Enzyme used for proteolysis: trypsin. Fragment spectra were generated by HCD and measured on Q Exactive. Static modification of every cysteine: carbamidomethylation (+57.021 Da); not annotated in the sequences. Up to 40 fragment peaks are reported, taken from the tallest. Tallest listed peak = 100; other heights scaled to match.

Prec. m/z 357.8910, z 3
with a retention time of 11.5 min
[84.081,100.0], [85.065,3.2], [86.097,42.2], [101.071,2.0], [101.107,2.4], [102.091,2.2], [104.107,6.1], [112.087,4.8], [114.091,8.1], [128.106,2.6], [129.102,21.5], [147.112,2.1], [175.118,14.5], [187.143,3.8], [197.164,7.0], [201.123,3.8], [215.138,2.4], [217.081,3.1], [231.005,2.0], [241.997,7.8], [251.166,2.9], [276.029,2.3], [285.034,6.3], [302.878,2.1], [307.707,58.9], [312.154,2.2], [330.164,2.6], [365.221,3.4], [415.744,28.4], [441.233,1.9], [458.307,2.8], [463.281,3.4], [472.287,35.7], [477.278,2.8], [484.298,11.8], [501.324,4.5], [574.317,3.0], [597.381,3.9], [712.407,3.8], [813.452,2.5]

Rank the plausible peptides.
KLTDIGIRR, secure

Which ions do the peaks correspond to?
84.081 is Imm-K-NH3; 307.707 is y5++; 86.097 is Imm-L/I; 472.287 is y8++; 415.744 is y7++; 175.118 is y1+; 484.298 is y4-NH3+; 112.087 is Imm-R-NH3; 501.324 is y4+; 597.381 is y5-NH3+; 712.407 is y6-NH3+; 187.143 is internal-LT-CO; 463.281 is y8-H2O++; 365.221 is y6++; 217.081 is internal-TD; 251.166 is y4++; 330.164 is internal-LTD; 813.452 is y7-NH3+; 215.138 is internal-LT; 101.107 is a1+; 312.154 is internal-LTD-H2O; 441.233 is b4-NH3+

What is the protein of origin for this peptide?
Long-chain specific acyl-CoA dehydrogenase, mitochondrial (Acadl, A0A0R4J083), residues 43 to 51.